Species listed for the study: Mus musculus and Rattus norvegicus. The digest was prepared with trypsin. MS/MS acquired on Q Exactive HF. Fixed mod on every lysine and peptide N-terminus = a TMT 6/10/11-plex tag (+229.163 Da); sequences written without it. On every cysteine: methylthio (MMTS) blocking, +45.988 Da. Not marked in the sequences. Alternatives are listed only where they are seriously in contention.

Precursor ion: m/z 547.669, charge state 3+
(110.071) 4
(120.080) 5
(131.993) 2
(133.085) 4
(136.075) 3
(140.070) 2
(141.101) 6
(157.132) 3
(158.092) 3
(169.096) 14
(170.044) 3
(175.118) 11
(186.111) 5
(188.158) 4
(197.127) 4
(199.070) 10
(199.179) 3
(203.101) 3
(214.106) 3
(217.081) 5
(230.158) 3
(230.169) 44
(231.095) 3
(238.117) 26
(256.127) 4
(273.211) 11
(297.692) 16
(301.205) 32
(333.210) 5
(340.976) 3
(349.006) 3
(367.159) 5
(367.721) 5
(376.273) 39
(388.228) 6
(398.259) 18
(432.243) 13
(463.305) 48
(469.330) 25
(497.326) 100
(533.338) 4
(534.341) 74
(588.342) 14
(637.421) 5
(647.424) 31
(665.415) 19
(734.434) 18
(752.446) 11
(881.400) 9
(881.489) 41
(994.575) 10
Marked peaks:
mz,ion
497.326,b3
534.341,y3
463.305,y2
230.169,intact tag
881.489,b7
376.273,y1
301.205,b1
647.424,y4
238.117,internal PAS-H2O
469.330,a3
665.415,b5
398.259,b2
734.434,b6-H2O
169.096,internal PA
273.211,a1
752.446,b6
199.070,internal SE-H2O
994.575,b8
141.101,internal PA-CO
217.081,internal SE
637.421,a5
256.127,internal PAS
197.127,internal PV
Matches:
1. APVPASELLASK - 0.99
Molecular formula: C69[13C]8H131N15[15N]2O21
Calculated mass: 1639.9915 Da
Explained intensity: 80%
Bonds covered: 10 of 11
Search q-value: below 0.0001
Precursor neutral mass: 1639.985 Da
Stretches of unproven order: P4-A5